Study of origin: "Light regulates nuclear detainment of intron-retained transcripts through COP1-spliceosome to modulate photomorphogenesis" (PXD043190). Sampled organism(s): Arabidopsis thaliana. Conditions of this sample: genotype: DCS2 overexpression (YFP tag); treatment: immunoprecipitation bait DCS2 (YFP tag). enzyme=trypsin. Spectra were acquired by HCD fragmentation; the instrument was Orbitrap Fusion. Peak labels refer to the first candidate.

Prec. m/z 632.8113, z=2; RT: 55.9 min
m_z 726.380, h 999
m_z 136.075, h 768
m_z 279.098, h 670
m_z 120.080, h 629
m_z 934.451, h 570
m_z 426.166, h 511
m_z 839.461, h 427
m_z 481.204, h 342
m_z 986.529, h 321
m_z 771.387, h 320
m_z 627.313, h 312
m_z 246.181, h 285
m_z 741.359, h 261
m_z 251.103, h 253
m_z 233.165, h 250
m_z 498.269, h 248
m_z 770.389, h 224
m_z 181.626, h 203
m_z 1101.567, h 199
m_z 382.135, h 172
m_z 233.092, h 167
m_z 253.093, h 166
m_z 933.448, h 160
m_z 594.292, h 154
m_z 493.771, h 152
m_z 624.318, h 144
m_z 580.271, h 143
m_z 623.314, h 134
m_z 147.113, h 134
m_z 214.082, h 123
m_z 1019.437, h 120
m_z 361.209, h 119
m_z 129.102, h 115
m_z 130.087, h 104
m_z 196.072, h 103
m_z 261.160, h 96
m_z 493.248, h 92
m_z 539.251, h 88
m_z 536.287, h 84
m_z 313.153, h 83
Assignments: 120.080 immonium F; 129.102 y1-H2O; 130.087 y1-NH3; 136.075 immonium Y; 147.113 y1; 233.165 int FI-CO; 246.181 y2; 251.103 a2; 253.093 int HD; 261.160 int FI; 279.098 b2; 361.209 y3; 382.135 int EHD; 426.166 b3; 481.204 int VEHD; 493.771 y8(2+); 498.269 y4; 539.251 b4; 627.313 y5; 726.380 y6; 839.461 y7; 986.529 y8; 1019.437 b8; 1101.567 y9
Likeliest peptide: YDFIVEHDVK, near certain, 99%
Modifications: none
Chemical formula: C59H85N13O18
Calculated mass: 1263.6136 Da
Precursor mass error: -4.4 ppm
Share of listed intensity explained: 72%
Backbone bonds with an ion: 9 of 9